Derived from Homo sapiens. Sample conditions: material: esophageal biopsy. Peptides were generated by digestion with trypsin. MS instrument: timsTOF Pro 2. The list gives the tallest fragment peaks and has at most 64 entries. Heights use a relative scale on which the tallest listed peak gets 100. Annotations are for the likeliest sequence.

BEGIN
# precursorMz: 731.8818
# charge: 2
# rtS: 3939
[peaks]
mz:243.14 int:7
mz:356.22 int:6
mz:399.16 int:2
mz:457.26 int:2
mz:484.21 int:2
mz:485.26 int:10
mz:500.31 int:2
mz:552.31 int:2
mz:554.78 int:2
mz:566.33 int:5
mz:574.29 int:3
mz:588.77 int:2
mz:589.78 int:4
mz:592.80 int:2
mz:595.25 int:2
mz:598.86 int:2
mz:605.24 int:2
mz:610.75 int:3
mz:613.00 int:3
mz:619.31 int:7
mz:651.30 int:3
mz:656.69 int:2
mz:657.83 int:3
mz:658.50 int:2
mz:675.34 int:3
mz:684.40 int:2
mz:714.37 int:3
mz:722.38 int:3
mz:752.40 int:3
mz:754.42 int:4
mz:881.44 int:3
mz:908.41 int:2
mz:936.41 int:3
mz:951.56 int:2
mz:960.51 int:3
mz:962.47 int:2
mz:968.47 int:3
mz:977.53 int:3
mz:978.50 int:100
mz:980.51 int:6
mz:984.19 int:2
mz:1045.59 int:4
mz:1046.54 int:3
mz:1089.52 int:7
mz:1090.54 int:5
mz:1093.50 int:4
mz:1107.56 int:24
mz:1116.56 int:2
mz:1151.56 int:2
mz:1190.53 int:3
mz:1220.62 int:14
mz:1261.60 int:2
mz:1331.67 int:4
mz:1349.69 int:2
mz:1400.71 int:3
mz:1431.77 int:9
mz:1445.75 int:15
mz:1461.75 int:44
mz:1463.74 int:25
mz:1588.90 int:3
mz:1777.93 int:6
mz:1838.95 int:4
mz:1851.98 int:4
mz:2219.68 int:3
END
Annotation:
566.33 y5
752.40 y6 +W
881.44 y7 +E
978.50 y8 +P
1107.56 y9 +E
1220.62 y10 +I
1349.69 y11 +E
675.34 y11++
243.14 b2 +LE
356.22 b3 +I
485.26 b4 +E
968.47 b8
960.51 y8-H2O
1089.52 y9-H2O
1090.54 y9-NH3
1331.67 y11-H2O
457.26 a4
Leading candidate: LEIEPEWAYGKK
Certainty: firm
Modifications: none; Formula: C69H103N15O20; Theoretical neutral mass: 1461.7504 Da; Backbone bonds with an ion: 8 of 11; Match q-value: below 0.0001; Species: Homo sapiens; Neutral mass: 1461.749 Da; Order not shown by the fragments: Y9-K12